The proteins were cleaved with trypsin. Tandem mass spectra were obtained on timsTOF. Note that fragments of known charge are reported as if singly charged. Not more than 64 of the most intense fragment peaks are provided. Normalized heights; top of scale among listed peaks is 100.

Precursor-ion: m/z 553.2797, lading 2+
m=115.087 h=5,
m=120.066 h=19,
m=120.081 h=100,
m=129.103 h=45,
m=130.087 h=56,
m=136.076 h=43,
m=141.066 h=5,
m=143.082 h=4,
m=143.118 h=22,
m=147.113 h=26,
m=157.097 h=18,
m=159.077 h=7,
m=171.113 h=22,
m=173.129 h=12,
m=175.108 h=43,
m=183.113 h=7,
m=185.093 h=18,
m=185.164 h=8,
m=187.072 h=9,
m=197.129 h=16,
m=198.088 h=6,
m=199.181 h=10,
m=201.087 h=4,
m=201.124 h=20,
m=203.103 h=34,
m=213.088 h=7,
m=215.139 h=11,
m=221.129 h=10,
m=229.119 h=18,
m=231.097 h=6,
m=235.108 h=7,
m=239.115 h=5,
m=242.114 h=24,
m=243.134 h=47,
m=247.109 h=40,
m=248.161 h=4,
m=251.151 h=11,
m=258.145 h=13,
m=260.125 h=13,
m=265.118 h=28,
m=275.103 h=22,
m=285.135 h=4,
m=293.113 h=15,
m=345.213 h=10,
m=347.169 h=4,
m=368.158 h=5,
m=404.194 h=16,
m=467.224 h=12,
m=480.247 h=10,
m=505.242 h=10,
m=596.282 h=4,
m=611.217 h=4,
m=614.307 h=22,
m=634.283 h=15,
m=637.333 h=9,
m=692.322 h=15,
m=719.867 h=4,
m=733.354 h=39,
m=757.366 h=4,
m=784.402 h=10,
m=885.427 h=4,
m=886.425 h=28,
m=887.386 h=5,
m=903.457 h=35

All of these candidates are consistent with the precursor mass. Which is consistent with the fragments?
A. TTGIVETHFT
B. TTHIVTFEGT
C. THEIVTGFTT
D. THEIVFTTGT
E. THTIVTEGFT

TTGIVETHFT, candidate A. Ion matches (b and y): 8 for A, 3 for B, 3 for C, 3 for D and 2 for E.

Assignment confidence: 99%
Fragment annotation: 120.066: y1+, 120.081: imm. F, 175.108: a2+, 185.093: b2-H2O+, 203.103: b2+, 242.114: b3-H2O+, 260.125: b3+, 368.158: internal ETH, 404.194: y3+, 467.224: internal VETH, 505.242: y4+, 634.283: y5+, 733.354: y6+, 903.457: y8+